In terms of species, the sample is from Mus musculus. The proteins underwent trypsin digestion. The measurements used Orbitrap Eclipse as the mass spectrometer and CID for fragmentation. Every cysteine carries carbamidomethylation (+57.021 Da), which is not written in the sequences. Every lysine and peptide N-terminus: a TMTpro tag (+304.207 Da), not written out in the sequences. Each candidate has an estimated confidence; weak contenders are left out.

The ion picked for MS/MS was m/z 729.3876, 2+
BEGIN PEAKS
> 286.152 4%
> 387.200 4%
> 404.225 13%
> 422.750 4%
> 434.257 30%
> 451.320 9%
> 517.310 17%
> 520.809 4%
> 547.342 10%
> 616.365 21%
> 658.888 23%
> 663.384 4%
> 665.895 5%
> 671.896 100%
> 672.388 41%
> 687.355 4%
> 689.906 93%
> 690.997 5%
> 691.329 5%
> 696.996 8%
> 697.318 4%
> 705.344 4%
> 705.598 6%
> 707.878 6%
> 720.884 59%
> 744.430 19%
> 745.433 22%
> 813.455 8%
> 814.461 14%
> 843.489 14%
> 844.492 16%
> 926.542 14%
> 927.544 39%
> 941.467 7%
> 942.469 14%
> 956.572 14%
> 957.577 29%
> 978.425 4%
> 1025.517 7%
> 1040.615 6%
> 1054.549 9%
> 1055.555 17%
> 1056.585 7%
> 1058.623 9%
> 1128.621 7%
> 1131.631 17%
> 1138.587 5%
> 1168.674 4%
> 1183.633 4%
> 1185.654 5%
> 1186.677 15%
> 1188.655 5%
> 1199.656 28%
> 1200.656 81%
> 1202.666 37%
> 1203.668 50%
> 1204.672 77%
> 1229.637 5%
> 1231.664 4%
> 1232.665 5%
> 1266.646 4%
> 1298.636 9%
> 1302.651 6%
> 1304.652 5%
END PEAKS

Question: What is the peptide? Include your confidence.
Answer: ELS[+79.9663]QVLTQR - almost certain, 99%

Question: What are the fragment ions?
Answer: y3 = 404.225; y4 = 517.310; y6 = 744.430; b1 = 434.257; b2 = 547.342; b5 = 941.467; b6 = 1054.549; y2-NH3 = 286.152; y3-NH3 = 387.200; y7-H3PO4 = 813.455; y8-H3PO4 = 926.542; b3-H3PO4 = 616.365; b5-H3PO4 = 843.489; b6-H3PO4 = 956.572

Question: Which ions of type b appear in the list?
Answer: b1, b2, b5 and b6.

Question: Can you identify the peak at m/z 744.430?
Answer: The m/z 744.430 peak is y6, meaning the last 6 residues (QVLTQR), charge 1+.

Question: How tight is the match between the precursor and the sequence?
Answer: The calculated value is m/z 729.3879, and the resulting error is -0.3 ppm.